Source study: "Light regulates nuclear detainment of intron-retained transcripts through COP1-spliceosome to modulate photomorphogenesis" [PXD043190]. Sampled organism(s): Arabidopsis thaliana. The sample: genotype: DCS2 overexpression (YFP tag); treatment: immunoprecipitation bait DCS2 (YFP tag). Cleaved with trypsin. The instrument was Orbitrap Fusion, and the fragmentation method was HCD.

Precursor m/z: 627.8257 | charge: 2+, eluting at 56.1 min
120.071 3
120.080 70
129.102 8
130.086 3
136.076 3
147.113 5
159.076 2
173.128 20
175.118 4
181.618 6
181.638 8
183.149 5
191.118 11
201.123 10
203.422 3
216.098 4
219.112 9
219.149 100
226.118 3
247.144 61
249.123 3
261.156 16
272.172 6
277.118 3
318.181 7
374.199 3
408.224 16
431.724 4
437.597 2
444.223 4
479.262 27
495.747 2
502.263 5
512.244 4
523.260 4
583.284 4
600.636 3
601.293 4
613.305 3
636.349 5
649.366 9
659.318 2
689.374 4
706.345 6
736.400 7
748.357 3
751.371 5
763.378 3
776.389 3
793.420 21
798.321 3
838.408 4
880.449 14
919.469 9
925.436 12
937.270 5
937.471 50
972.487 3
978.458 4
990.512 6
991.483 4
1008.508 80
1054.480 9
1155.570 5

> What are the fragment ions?
m/z 147.113: y1 +K
m/z 261.156: y2 +N
m/z 408.224: y3 +F
m/z 479.262: y4 +A
m/z 649.366: y6 +GI
m/z 736.400: y7 +S
m/z 793.420: y8 +G
m/z 880.449: y9 +S
m/z 937.471: y10 +G
m/z 1008.508: y11 +A
m/z 1155.570: y12 +F
m/z 247.144: b2 +VF
m/z 318.181: b3 +A
m/z 776.389: b9
m/z 129.102: y1-H2O
m/z 130.086: y1-NH3
m/z 431.724: y9-H2O++
m/z 919.469: y10-H2O
m/z 991.483: y11-NH3
m/z 495.747: y11-H2O++
m/z 444.223: b5-H2O
m/z 219.149: a2
m/z 191.118: int. FA-CO
m/z 216.098: int. AGS
m/z 219.112: int. FA
m/z 120.080: imm F

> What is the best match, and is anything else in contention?
- VFAGSGSGIAFNK: 99%

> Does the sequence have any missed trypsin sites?
No missed sites.

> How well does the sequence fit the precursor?
Theory gives m/z 627.8275; the error is then -2.9 ppm.

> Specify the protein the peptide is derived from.
Aquaporin TIP1-2 (TIP1-2, Q41963), residues 35 to 47.